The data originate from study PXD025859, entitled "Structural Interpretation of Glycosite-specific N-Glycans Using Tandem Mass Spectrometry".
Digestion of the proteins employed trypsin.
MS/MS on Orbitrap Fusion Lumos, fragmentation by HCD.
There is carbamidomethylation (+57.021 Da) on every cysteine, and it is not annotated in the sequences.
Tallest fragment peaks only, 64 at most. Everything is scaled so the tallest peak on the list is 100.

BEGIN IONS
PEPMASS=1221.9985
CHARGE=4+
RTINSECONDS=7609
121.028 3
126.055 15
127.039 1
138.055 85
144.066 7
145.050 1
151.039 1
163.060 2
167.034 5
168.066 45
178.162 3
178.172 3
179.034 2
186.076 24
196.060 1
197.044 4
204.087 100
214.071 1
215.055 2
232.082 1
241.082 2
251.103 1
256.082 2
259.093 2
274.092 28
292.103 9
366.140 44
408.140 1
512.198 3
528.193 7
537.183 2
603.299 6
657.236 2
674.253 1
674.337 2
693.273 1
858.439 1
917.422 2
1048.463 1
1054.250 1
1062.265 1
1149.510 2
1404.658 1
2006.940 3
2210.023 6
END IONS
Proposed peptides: {"AVISMLN[Glycan:HexNAc5Hex7Fuc1NeuAc2]ETMNEAPEETK": "90%"}
Modifications: an N-glycan of composition HexNAc5Hex7Fuc1NeuAc2 on N7
Calculated mass: 4883.9490 Da
Precursor mass error: +3.2 ppm
Share of listed intensity explained: 87%
Protein match: Excitatory amino acid transporter 2 (Slc1a2, P43006)
Location: 209-226
Measured neutral mass: 4883.965 Da
What each peak is:
* 138.055 = HexNAc fragment oxonium
* 144.066 = HexNAc fragment oxonium
* 168.066 = HexNAc-2H2O oxonium
* 186.076 = HexNAc-H2O oxonium
* 204.087 = HexNAc oxonium
* 241.082 = internal-EE-H2O
* 259.093 = internal-EE
* 274.092 = NeuAc-H2O oxonium
* 292.103 = NeuAc oxonium
* 366.140 = HexHexNAc oxonium
* 512.198 = HexHexNAcFuc oxonium
* 528.193 = Hex2HexNAc oxonium
* 603.299 = y5
* 657.236 = HexHexNAcNeuAc oxonium
* 674.337 = y6
* 858.439 = b8
* 917.422 = y8
* 1048.463 = y9
* 1149.510 = y10
* 1404.658 = b13
* 2006.940 = Y0
* 2210.023 = Y1